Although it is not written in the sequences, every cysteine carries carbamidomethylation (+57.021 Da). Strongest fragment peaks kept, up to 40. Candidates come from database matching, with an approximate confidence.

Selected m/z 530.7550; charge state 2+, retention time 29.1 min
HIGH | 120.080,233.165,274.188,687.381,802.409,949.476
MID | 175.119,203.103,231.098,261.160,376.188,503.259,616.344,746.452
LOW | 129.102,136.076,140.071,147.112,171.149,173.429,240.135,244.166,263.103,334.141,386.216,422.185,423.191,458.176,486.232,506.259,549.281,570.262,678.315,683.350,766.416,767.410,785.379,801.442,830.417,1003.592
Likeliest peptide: TEFLFM[+15.9949]EK
Posterior probability: 99%
Precursor mass error: +0.7 ppm
Backbone bonds with an ion: 5 of 7
Order not fixed by the main ion series: T1-E2, M6-E7
Ion assignments:
120.08,imm F
203.10,a2
231.10,b2
129.10,y1-18
766.42,y6-64
830.42,y6
570.26,y4
423.19,y3
147.11,y1
683.35,y5

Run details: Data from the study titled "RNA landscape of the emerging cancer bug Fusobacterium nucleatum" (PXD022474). Organism(s): Fusobacterium nucleatum subsp. nucleatum ATCC 23726. Sample conditions: strain: ATCC 23726. The proteins were cleaved with trypsin. Instrument: Orbitrap Fusion; fragmentation: HCD.